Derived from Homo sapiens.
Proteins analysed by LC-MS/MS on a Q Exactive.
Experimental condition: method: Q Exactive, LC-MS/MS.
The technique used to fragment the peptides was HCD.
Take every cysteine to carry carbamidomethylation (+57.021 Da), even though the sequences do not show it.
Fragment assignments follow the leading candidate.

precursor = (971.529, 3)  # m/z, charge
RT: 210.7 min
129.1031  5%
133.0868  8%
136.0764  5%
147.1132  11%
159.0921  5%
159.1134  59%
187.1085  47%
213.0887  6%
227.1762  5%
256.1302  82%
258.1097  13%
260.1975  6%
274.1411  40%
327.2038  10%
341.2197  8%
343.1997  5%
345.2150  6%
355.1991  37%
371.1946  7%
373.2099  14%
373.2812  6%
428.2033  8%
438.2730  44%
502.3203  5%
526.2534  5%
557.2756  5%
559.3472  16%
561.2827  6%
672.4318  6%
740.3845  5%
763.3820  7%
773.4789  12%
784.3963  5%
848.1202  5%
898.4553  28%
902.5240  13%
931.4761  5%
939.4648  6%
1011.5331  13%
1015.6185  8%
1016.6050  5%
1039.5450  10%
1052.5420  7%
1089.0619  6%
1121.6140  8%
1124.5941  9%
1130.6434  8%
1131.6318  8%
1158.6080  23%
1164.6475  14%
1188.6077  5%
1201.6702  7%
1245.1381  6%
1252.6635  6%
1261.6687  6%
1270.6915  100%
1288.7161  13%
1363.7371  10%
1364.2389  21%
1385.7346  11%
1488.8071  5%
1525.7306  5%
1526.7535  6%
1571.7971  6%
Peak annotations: y1-H2O (129.1031), y1 (147.1132), a2 (159.1134), b2 (187.1085), int PD (213.0887), int IL (227.1762), b3-H2O (256.1302), y2 (260.1975), b3 (274.1411), a4 (345.2150), b4-H2O (355.1991), b4 (373.2099), y3 (373.2812), y4 (502.3203), y5 (559.3472), y6 (672.4318), y7 (773.4789), y8 (902.5240), y9 (1015.6185), y10 (1130.6434), y22++ (1164.6475), y11 (1201.6702), y24-H2O++ (1261.6687), y24++ (1270.6915), y12 (1288.7161), y26++ (1363.7371), y26++ M+1 (1364.2389), y14 (1488.8071)
Rank 1: SVSVPDSSGPERILSISADIETIGEILK
Conf.: confident, 99%
Mods: none | Formula: C126H214N32O46 | Monoisotopic mass: 2911.5390 Da | Explained intensity: 64% | Bonds covered: 17 of 27 | Species: Homo sapiens | Measured neutral mass: 2911.565 Da